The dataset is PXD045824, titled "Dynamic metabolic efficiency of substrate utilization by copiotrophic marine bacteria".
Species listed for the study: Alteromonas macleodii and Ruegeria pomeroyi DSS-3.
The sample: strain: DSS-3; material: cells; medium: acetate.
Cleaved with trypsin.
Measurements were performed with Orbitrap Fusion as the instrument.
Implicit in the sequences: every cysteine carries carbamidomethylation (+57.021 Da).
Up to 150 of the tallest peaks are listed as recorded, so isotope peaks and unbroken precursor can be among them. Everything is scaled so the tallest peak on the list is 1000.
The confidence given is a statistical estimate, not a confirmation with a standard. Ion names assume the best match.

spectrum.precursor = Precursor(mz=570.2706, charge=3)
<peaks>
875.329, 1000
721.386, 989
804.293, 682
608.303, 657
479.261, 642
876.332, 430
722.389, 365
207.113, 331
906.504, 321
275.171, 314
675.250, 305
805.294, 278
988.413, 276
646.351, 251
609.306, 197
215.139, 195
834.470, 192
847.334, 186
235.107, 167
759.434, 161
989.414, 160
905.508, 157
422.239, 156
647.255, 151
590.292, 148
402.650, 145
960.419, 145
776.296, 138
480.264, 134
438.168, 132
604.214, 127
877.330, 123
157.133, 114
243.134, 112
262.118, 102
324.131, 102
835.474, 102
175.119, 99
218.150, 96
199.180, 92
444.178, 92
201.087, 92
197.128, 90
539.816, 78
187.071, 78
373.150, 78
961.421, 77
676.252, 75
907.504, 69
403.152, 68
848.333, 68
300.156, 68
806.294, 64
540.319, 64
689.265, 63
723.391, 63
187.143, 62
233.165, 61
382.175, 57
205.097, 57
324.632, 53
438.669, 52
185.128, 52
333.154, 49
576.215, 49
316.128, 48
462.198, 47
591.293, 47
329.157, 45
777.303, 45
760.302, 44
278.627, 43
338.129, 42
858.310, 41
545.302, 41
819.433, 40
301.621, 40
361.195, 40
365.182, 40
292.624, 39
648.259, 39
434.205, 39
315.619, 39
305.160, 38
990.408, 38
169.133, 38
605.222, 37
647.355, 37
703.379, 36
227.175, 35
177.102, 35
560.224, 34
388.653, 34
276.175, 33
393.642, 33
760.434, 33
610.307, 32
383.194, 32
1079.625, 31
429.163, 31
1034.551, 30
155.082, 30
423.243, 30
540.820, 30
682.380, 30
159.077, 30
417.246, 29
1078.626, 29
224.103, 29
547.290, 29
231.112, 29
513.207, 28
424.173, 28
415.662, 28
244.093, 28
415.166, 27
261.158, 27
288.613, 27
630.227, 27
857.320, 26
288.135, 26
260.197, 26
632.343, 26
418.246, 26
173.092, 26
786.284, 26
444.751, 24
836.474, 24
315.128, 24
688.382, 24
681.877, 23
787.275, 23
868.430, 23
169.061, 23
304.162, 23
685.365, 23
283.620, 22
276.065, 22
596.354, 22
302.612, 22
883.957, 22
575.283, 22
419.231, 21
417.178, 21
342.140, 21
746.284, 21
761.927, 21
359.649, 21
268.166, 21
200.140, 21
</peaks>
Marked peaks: 218.150 (y2 +AK) | 275.171 (y3 +G) | 422.239 (y4 +F) | 479.261 (y5 +G) | 608.303 (y6 +E) | 721.386 (y7 +L) | 361.195 (y7++) | 834.470 (y8 +I) | 905.508 (y9 +A) | 1034.551 (y10 +E) | 329.157 (b3 +DGR) | 444.178 (b4 +D) | 604.214 (b5 +C) | 302.612 (b5++) | 675.250 (b6 +A) | 338.129 (b6++) | 804.293 (b7 +E) | 402.650 (b7++) | 875.329 (b8 +A) | 438.168 (b8++) | 988.413 (b9 +I) | 200.140 (y2-H2O) | 590.292 (y6-H2O) | 703.379 (y7-H2O) | 786.284 (b7-H2O) | 393.642 (b7-H2O++) | 857.320 (b8-H2O) | 858.310 (b8-NH3) | 429.163 (b8-H2O++) | 576.215 (a5) | 647.255 (a6) | 776.296 (a7) | 847.334 (a8) | 960.419 (a9) | 157.133 (int AI-CO) | 159.077 (int EG-CO) | 169.061 (int EG-H2O) | 173.092 (int AE-CO) | 177.102 (int GF-CO) | 185.128 (int AI) | 187.071 (int EG) | 199.180 (int IL-CO) | 201.087 (int AE) | 205.097 (int GF) | 215.139 (int LE-CO) | 227.175 (int IL) | 243.134 (int LE) | 262.118 (int GFG) | 276.065 (int DC) | 300.156 (int LEG) | 333.154 (int GFGA) | 276.175 (y3 iso1) | 403.152 (b7++ iso1) | 423.243 (y4 iso1) | 438.669 (b8++ iso1) | 480.264 (y5 iso1) | 591.293 (y6-H2O iso1) | 605.222 (b5 iso1) | 609.306 (y6 iso1) | 610.307 (y6 iso2) | 648.259 (a6 iso1) | 676.252 (b6 iso1) | 722.389 (y7 iso1) | 723.391 (y7 iso2) | 777.303 (a7 iso1) | 805.294 (b7 iso1) | 806.294 (b7 iso2) | 835.474 (y8 iso1) | 836.474 (y8 iso2) | 848.333 (a8 iso1) | 876.332 (b8 iso1) | 877.330 (b8 iso2) | 961.421 (a9 iso1) | 989.414 (b9 iso1) | 990.408 (b9 iso2)
Candidate: DGRDCAEAILEGFGAK
Estimated confidence: secure, 99%
Mods: only the fixed ones | Chemical formula: C71H113N21O26S | Theoretical neutral mass: 1707.7886 Da | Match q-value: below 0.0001 | From protein: Glutamate synthase, small subunit (gltD, Q5LLZ4) | Protein positions: 456-471 | Taxon: Ruegeria pomeroyi | Measured neutral mass: 1707.790 Da | Order not fixed by the main ion series: D1-R3, A15-K16